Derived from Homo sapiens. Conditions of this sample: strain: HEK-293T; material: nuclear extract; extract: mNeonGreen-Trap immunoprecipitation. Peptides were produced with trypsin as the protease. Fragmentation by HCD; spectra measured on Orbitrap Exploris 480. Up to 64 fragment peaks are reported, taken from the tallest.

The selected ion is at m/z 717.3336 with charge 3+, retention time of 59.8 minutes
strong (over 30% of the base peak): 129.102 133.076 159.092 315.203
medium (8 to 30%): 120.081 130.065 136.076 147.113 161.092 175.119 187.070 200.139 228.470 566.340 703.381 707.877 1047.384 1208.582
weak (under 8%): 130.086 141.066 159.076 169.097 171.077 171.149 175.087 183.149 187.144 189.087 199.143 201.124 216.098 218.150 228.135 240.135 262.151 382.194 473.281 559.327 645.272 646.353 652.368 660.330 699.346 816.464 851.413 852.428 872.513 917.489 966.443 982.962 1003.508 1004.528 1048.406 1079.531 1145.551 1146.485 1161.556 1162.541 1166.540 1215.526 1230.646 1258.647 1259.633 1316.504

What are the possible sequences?
ADSEEERDDVSTLGSMLPAK (high)

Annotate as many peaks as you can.
m/z 147.11: y1
m/z 218.15: y2
m/z 315.20: y3
m/z 559.33: y5
m/z 646.35: y6
m/z 703.38: y7
m/z 816.46: y8
m/z 187.07: b2
m/z 1047.38: b9
m/z 129.10: y1-H2O
m/z 130.09: y1-NH3
m/z 200.14: y2-H2O
m/z 201.12: y2-NH3
m/z 159.08: a2

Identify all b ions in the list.
b2 and b9.

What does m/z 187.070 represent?
m/z: 187.070 | Ion: b2 | Description: the first 2 residues (AD), charge 1+

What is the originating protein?
Polyhomeotic-like protein 1 (PHC1, P78364), residues 643 to 662.

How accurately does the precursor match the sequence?
m/z calculated: 717.3354. Resulting error: -2.6 ppm.